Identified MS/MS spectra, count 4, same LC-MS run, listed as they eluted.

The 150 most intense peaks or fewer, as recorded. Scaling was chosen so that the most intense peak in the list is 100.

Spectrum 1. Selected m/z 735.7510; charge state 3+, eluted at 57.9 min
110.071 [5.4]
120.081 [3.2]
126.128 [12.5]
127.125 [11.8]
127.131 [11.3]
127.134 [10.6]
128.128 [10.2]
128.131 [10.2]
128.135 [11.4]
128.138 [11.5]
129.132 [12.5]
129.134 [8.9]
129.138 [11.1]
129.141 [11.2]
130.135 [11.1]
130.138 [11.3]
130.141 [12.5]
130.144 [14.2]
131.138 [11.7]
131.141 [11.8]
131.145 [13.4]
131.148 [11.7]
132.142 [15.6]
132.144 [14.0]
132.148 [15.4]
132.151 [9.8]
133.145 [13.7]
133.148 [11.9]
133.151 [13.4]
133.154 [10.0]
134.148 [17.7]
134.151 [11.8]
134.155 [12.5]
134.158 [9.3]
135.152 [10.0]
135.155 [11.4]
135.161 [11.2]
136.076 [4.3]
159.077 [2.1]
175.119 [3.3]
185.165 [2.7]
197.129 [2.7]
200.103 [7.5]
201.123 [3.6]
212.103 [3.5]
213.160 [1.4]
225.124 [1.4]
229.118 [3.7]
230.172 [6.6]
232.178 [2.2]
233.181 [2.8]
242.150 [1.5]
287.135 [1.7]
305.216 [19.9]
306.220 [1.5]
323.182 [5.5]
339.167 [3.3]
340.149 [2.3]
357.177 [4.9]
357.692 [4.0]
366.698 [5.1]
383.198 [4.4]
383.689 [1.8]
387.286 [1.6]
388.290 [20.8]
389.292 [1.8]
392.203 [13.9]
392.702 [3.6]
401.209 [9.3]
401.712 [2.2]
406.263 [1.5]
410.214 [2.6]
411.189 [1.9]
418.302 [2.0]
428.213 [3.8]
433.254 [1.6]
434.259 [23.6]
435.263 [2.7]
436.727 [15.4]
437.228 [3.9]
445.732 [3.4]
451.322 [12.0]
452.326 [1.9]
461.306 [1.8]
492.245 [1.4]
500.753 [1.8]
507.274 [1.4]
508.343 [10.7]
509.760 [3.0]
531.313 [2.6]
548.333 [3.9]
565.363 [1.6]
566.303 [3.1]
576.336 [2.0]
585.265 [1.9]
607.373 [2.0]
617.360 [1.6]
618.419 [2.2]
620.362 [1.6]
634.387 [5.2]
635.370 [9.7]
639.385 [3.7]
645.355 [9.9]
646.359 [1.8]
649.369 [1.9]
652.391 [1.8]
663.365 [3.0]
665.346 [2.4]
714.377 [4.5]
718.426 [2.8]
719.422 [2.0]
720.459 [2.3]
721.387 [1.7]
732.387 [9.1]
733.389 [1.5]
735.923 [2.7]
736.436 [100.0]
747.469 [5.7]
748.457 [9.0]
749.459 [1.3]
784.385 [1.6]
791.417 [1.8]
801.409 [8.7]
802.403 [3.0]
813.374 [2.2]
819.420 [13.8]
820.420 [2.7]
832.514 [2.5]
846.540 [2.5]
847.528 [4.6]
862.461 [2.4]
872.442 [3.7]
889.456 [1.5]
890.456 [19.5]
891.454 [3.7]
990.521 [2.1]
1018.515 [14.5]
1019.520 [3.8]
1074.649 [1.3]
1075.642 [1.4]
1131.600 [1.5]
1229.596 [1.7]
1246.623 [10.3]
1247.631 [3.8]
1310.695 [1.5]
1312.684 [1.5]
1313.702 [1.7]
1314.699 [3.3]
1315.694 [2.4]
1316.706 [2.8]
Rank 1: (+304.21)-EPNSSAQIDIVIS(-18.01)NK(+304.21) (prob. 90%)
Formula: C84[13C]14H163N21[15N]4O31
Explained intensity: 63%
Bonds covered: 14 of 14
Measured neutral mass: 2204.231 Da
Peak identities: 126.13 (reporter ion), 127.13 (reporter ion), 127.13 (reporter ion), 127.13 (reporter ion), 128.13 (reporter ion), 128.13 (reporter ion), 128.14 (reporter ion), 128.14 (reporter ion), 129.13 (reporter ion), 129.13 (reporter ion), 129.14 (reporter ion), 129.14 (reporter ion), 130.14 (reporter ion), 130.14 (reporter ion), 130.14 (reporter ion), 130.14 (reporter ion), 131.14 (reporter ion), 131.14 (reporter ion), 131.15 (reporter ion), 131.15 (reporter ion), 132.14 (reporter ion), 132.14 (reporter ion), 132.15 (reporter ion), 132.15 (reporter ion), 133.15 (reporter ion), 133.15 (reporter ion), 133.15 (reporter ion), 133.15 (reporter ion), 134.15 (reporter ion), 134.15 (reporter ion), 134.16 (reporter ion), 134.16 (reporter ion), 135.15 (reporter ion), 135.16 (reporter ion), 135.16 (reporter ion), 287.14 (internal-SAQ), 305.22 (tag ion), 306.22 (tag ion+i), 357.18 (internal-QID), 406.26 (a1), 428.21 (internal-AQID), 434.26 (b1), 435.26 (b1+i), 451.32 (y1), 452.33 (y1+i), 531.31 (b2), 548.33 (y2-NH3), 565.36 (y2), 585.27 (internal-PNSSAQ), 617.36 (a3), 634.39 (y3), 645.36 (b3), 646.36 (b3+i), 714.38 (b4-H2O), 732.39 (b4), 733.39 (b4+i), 747.47 (y4), 801.41 (b5-H2O), 819.42 (b5), 820.42 (b5+i), 846.54 (y5), 862.46 (a6), 872.44 (b6-H2O), 890.46 (b6), 891.45 (b6+i), 990.52 (a7), 1018.52 (b7), 1019.52 (b7+i), 1074.65 (y7), 1131.60 (b8), 1229.60 (b9-NH3), 1246.62 (b9), 1247.63 (b9+i)

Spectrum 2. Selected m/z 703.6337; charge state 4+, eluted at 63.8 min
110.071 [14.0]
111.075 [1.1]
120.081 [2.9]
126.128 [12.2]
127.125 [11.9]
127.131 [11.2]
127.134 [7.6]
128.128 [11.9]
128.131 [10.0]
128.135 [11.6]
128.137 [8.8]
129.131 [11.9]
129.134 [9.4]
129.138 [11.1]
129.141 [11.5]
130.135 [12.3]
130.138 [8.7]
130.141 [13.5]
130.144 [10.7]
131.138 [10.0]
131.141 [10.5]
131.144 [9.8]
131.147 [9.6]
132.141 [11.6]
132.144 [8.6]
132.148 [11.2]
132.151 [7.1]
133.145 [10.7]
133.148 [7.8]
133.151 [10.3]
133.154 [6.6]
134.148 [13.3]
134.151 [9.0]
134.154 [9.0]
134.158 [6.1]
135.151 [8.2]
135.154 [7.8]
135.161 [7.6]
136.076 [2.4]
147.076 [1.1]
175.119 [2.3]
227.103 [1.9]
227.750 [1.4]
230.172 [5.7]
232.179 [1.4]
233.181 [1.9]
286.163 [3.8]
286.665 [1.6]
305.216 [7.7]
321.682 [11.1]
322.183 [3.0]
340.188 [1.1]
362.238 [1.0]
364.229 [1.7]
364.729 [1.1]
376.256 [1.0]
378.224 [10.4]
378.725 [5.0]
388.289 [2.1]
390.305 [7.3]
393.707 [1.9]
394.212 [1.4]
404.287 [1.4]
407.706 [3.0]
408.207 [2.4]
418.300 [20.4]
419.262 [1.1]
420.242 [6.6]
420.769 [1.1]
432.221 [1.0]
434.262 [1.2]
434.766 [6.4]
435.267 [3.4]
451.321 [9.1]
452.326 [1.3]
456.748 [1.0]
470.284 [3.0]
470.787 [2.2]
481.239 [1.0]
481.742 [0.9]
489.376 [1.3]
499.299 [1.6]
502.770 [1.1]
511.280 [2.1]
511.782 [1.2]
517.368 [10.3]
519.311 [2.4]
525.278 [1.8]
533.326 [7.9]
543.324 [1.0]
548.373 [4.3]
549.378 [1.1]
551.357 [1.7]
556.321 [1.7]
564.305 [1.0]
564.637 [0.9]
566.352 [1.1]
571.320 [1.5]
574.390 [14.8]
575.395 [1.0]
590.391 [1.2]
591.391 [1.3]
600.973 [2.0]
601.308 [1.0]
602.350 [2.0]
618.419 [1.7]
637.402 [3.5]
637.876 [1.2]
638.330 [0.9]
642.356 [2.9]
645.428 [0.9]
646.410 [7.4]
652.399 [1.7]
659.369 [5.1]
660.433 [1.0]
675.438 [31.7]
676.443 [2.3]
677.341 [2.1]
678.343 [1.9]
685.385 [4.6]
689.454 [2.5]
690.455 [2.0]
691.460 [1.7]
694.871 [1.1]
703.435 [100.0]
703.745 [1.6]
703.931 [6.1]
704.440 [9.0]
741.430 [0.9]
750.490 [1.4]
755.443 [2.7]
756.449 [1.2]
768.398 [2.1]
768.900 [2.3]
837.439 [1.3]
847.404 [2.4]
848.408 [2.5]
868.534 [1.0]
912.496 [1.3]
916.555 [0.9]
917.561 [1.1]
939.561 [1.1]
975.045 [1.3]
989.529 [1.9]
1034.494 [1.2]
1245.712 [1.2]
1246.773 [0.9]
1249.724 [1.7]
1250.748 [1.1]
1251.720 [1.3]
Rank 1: (+304.21)-GHLENGHPELFHQLM(+15.99)LWK(+304.21) as its M+1 isotope (prob. 90%)
Formula: C117[13C]14H198N30[15N]4O32S
Explained intensity: 50%
Bonds covered: 12 of 17
Measured neutral mass: 2810.506 Da (M+1 peak)
Peak identities: 110.07 (imm. H), 111.08 (imm. H+i), 120.08 (imm. F), 126.13 (reporter ion), 127.13 (reporter ion), 127.13 (reporter ion), 127.13 (reporter ion), 128.13 (reporter ion), 128.13 (reporter ion), 128.14 (reporter ion), 128.14 (reporter ion), 129.13 (reporter ion), 129.13 (reporter ion), 129.14 (reporter ion), 129.14 (reporter ion), 130.14 (reporter ion), 130.14 (reporter ion), 130.14 (reporter ion), 130.14 (reporter ion), 131.14 (reporter ion), 131.14 (reporter ion), 131.14 (reporter ion), 131.15 (reporter ion), 132.14 (reporter ion), 132.14 (reporter ion), 132.15 (reporter ion), 132.15 (reporter ion), 133.15 (reporter ion), 133.15 (reporter ion), 133.15 (reporter ion), 133.15 (reporter ion), 134.15 (reporter ion), 134.15 (reporter ion), 134.15 (reporter ion), 134.16 (reporter ion), 135.15 (reporter ion), 135.15 (reporter ion), 135.16 (reporter ion), 305.22 (tag ion), 362.24 (b1), 451.32 (y1), 452.33 (y1+i), 456.75 (b6^2), 499.30 (b2), 525.28 (b7^2), 600.97 (b13^3), 601.31 (b13^3+i), 637.40 (y2), 638.33 (b9^2), 694.87 (b10^2), 741.43 (b4), 750.49 (y3), 768.40 (b11^2), 768.90 (b11^2+i), 912.50 (b6)

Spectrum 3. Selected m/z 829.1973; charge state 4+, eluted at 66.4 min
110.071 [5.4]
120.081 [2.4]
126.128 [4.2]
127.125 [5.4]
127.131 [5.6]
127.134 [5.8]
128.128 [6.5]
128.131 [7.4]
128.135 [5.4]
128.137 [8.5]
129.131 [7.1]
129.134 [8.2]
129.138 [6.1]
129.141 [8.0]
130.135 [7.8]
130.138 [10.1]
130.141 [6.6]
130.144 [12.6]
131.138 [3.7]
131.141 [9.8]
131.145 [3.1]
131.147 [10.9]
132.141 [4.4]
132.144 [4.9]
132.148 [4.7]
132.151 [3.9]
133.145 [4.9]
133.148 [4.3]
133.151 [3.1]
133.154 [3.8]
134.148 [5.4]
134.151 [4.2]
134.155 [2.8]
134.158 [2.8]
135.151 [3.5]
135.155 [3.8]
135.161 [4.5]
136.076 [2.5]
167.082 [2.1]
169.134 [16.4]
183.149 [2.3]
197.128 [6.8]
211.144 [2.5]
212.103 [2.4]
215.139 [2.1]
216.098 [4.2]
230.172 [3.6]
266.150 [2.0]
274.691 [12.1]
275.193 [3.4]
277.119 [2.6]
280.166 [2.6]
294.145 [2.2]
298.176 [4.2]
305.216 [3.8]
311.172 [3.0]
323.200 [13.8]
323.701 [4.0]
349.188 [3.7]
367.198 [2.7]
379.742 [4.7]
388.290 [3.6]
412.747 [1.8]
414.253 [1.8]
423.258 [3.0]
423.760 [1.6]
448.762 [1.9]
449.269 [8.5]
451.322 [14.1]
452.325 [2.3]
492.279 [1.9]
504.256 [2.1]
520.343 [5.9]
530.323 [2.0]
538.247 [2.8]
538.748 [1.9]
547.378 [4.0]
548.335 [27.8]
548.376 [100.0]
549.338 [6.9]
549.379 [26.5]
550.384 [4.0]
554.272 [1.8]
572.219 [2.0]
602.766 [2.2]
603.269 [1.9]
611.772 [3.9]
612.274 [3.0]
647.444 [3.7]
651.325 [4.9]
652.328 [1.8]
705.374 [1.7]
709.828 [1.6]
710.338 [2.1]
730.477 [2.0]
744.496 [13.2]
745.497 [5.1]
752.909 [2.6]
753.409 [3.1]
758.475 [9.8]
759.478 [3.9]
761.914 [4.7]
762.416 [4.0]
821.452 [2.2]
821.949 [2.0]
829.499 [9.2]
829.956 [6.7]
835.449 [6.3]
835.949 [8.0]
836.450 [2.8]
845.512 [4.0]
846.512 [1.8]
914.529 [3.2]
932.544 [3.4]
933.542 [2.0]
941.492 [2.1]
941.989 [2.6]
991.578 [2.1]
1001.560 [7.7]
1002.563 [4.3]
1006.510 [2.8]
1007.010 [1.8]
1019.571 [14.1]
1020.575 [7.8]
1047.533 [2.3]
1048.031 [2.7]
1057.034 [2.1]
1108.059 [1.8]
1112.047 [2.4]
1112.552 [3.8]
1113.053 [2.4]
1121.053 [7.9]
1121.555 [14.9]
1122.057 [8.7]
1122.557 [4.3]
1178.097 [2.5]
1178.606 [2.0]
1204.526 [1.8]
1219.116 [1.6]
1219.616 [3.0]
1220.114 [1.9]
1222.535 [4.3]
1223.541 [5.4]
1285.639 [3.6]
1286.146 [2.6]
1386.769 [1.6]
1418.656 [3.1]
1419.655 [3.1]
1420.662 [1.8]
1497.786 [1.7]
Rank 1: (+304.21)-GSVPLSSSPPATHFPDETEITNPVPK(+304.21) as its M+1 isotope (prob. 95%); or (+304.21)-GSVPLSSSPPATHFPDETEITN(+0.98)PVPK(+304.21) (prob. 5%)
Formula: C136[13C]14H236N32[15N]4O47
Explained intensity: 83%
Bonds covered: 14 of 25
Measured neutral mass: 3312.760 Da (M+1 peak)
Peak identities (best match): 110.07 (imm. H), 120.08 (imm. F), 126.13 (reporter ion), 127.13 (reporter ion), 127.13 (reporter ion), 127.13 (reporter ion), 128.13 (reporter ion), 128.13 (reporter ion), 128.14 (reporter ion), 128.14 (reporter ion), 129.13 (reporter ion), 129.13 (reporter ion), 129.14 (reporter ion), 129.14 (reporter ion), 130.14 (reporter ion), 130.14 (reporter ion), 130.14 (reporter ion), 130.14 (reporter ion), 131.14 (reporter ion), 131.14 (reporter ion), 131.15 (reporter ion), 131.15 (reporter ion), 132.14 (reporter ion), 132.14 (reporter ion), 132.15 (reporter ion), 132.15 (reporter ion), 133.15 (reporter ion), 133.15 (reporter ion), 133.15 (reporter ion), 133.15 (reporter ion), 134.15 (reporter ion), 134.15 (reporter ion), 134.16 (reporter ion), 134.16 (reporter ion), 135.15 (reporter ion), 135.16 (reporter ion), 135.16 (reporter ion), 169.13 (internal-VP-CO), 183.15 (internal-PL-CO), 197.13 (internal-VP), 211.14 (internal-PL), 212.10 (internal-NP), 215.14 (internal-IT), 216.10 (internal-TN), 266.15 (internal-PPA), 274.69 (y2^2), 275.19 (y2^2+i), 280.17 (internal-PLS-H2O), 298.18 (internal-PLS), 305.22 (tag ion), 311.17 (internal-NPV), 367.20 (internal-PPAT), 449.27 (b2), 451.32 (y1), 452.33 (y1+i), 504.26 (internal-PPATH), 520.34 (a3), 530.32 (b3-H2O), 548.34 (b3), 548.38 (y2), 549.34 (b3+i), 549.38 (y2+i), 550.38 (y2+2i), 554.27 (internal-PATHF), 572.22 (internal-PDETE), 647.44 (y3), 651.33 (internal-PPATHF), 652.33 (internal-PPATHF+i), 730.48 (a5), 744.50 (y4), 745.50 (y4+i), 752.91 (b13-H2O^2), 753.41 (b13-H2O^2+i), 758.48 (b5), 759.48 (b5+i), 761.91 (b13^2), 762.42 (b13^2+i), 835.45 (b14^2), 835.95 (b14^2+i), 836.45 (b14^2+2i), 845.51 (b6), 846.51 (b6+i), 914.53 (b7-H2O), 932.54 (b7), 933.54 (b7+i), 941.49 (b16^2), 941.99 (b16^2+i), 991.58 (a8), 1001.56 (b8-H2O), 1002.56 (b8-H2O+i), 1006.51 (y15-NH3^2), 1007.01 (y15-NH3^2+i), 1019.57 (b8), 1020.58 (b8+i), 1047.53 (b18-H2O^2), 1048.03 (b18-H2O^2+i), 1112.05 (b19-H2O^2), 1112.55 (b19-H2O^2+i), 1113.05 (b19-H2O^2+2i), 1121.05 (b19^2), 1121.56 (b19^2+i), 1122.06 (b19^2+2i), 1122.56 (b19^2+3i), 1219.12 (b21-H2O^2), 1219.62 (b21-H2O^2+i), 1220.11 (b21-H2O^2+2i)

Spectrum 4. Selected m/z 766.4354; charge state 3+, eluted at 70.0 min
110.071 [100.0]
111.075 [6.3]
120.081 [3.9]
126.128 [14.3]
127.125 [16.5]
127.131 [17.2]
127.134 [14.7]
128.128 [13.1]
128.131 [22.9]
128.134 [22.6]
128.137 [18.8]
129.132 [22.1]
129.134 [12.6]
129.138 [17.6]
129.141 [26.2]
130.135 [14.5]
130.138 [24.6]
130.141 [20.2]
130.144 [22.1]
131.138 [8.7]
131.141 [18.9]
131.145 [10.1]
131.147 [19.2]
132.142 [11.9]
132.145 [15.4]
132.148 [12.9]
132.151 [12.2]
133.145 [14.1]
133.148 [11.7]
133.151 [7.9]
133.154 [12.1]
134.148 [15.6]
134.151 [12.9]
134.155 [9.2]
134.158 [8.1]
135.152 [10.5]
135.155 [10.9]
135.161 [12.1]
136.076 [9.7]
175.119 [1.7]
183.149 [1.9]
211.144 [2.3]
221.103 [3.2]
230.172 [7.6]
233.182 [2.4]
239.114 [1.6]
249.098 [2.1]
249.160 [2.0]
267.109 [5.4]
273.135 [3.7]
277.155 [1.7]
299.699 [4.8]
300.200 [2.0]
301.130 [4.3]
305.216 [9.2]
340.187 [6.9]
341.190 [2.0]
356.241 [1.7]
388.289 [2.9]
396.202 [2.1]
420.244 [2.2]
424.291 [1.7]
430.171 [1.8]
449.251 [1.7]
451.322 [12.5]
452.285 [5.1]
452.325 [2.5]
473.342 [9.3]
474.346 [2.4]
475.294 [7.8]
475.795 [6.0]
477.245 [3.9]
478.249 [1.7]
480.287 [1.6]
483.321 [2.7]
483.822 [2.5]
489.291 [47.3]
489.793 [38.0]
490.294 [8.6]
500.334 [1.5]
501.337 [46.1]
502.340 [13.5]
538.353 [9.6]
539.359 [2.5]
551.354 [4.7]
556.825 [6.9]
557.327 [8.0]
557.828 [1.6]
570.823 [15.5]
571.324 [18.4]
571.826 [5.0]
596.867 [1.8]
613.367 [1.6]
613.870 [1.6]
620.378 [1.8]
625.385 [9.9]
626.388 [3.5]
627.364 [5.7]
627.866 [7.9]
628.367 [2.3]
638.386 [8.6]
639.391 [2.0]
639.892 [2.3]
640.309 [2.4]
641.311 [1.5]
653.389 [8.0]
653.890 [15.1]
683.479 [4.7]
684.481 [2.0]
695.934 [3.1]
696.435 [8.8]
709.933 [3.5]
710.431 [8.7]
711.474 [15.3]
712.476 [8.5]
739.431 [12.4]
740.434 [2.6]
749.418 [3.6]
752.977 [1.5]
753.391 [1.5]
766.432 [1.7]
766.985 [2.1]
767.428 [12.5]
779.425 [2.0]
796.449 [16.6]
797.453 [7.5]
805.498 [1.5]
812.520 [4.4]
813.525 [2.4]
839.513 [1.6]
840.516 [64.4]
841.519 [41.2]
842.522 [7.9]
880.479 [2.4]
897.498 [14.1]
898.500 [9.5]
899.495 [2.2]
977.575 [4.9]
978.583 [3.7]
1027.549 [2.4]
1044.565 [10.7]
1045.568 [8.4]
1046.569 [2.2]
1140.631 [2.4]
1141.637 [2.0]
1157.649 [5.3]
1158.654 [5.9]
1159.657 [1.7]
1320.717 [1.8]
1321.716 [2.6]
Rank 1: (+304.21)-PVPLEHYLFTGNSSK(+304.21) (prob. 99%)
Formula: C94[13C]14H167N21[15N]4O29
Explained intensity: 88%
Bonds covered: 12 of 14
Measured neutral mass: 2296.284 Da
Peak identities: 110.07 (imm. H), 111.08 (imm. H+i), 120.08 (imm. F), 126.13 (reporter ion), 127.13 (reporter ion), 127.13 (reporter ion), 127.13 (reporter ion), 128.13 (reporter ion), 128.13 (reporter ion), 128.13 (reporter ion), 128.14 (reporter ion), 129.13 (reporter ion), 129.13 (reporter ion), 129.14 (reporter ion), 129.14 (reporter ion), 130.14 (reporter ion), 130.14 (reporter ion), 130.14 (reporter ion), 130.14 (reporter ion), 131.14 (reporter ion), 131.14 (reporter ion), 131.15 (reporter ion), 131.15 (reporter ion), 132.14 (reporter ion), 132.15 (reporter ion), 132.15 (reporter ion), 132.15 (reporter ion), 133.15 (reporter ion), 133.15 (reporter ion), 133.15 (reporter ion), 133.15 (reporter ion), 134.15 (reporter ion), 134.15 (reporter ion), 134.16 (reporter ion), 134.16 (reporter ion), 135.15 (reporter ion), 135.16 (reporter ion), 135.16 (reporter ion), 136.08 (imm. Y), 183.15 (internal-PL-CO), 211.14 (internal-PL), 239.11 (internal-EH-CO), 249.10 (internal-EH-H2O), 249.16 (internal-YL-CO), 267.11 (internal-EH), 273.14 (internal-HY-CO), 277.16 (internal-YL), 301.13 (internal-HY), 305.22 (tag ion), 340.19 (internal-PLE), 341.19 (internal-PLE+i), 430.17 (internal-EHY), 449.25 (y6^2), 451.32 (y1), 452.33 (y1+i), 473.34 (a2), 474.35 (a2+i), 477.25 (internal-PLEH), 478.25 (internal-PLEH+i), 480.29 (b6-H2O^2), 483.32 (b2-H2O), 489.29 (b6^2), 489.79 (b6^2+i), 490.29 (b6^2+2i), 501.34 (b2), 502.34 (b2+i), 538.35 (y2), 539.36 (y2+i), 570.82 (b7^2), 571.32 (b7^2+i), 571.83 (b7^2+2i), 625.39 (y3), 626.39 (y3+i), 627.36 (b8^2), 627.87 (b8^2+i), 628.37 (b8^2+2i), 640.31 (internal-PLEHY), 641.31 (internal-PLEHY+i), 683.48 (a4), 684.48 (a4+i), 711.47 (b4), 712.48 (b4+i), 739.43 (y4), 740.43 (y4+i), 753.39 (internal-PLEHYL), 766.43 (p^3), 779.43 (y5-NH3), 796.45 (y5), 797.45 (y5+i), 812.52 (a5), 813.53 (a5+i), 840.52 (b5), 841.52 (b5+i), 842.52 (b5+2i), 880.48 (b13^2), 897.50 (y6), 898.50 (y6+i), 977.58 (b6), 978.58 (b6+i), 1044.57 (y7), 1045.57 (y7+i), 1046.57 (y7+2i), 1140.63 (b7), 1141.64 (b7+i), 1157.65 (y8), 1158.65 (y8+i), 1159.66 (y8+2i), 1320.72 (y9), 1321.72 (y9+i)

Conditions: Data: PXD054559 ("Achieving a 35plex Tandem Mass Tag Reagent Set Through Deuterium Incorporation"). Sample origin: Homo sapiens. The sample: material: cells. Digestion protease: trypsin. Fragment ions were generated by HCD.